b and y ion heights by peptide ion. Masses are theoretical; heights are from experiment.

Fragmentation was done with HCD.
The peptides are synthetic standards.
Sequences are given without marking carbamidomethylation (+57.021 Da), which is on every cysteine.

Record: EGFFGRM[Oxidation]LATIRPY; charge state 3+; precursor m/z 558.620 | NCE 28
182.08	5	y1
187.07	9	b2
274.66	1	y4^2+
279.13	5	y2
325.19	6	y5^2+
334.14	7	b3
360.71	1	y6^2+
421.19	2	b7^2+
477.73	3	b8^2+
490.77	1	y8^2+
513.25	2	b9^2+
548.32	21	y4
563.77	1	b10^2+
568.82	5	y9^2+
597.33	100	y10^2+
649.37	98	y5
670.86	64	y11^2+
694.33	1	b6
698.36	1	b12^2+
720.40	34	y6
744.40	16	y12^2+
772.91	11	y13^2+
833.49	5	y7
841.37	1	b7
954.45	1	b8
980.52	1	y8
1025.49	1	b9

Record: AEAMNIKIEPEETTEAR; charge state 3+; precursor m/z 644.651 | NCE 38
175.12	31	y1
201.09	93	b2
246.16	25	y2
272.12	34	b3
375.20	11	y3
466.72	9	y8^2+
476.25	22	y4
517.21	4	b5
577.29	44	y5
630.29	7	b6
651.83	7	y11^2+
706.34	43	y6
708.37	2	y12^2+
835.38	24	y7
866.43	4	y15^2+
871.47	5	b8
932.43	100	y8
1000.51	3	b9
1061.47	36	y9
1174.56	39	y10
1302.65	15	y11

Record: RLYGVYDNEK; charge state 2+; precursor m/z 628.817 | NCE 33
147.11	67	y1
270.19	8	b2
276.16	27	y2
295.18	1	b5^2+
376.71	1	b6^2+
390.20	45	y3
433.26	12	b3
434.22	1	b7^2+
490.28	15	b4
505.23	12	y4
550.77	1	y9^2+
555.76	10	b9^2+
589.35	76	b5
668.29	12	y5
752.41	36	b6
767.36	1	y6
824.38	4	y7
867.44	100	b7
981.48	43	b8
987.44	4	y8
1100.53	7	y9
1110.52	35	b9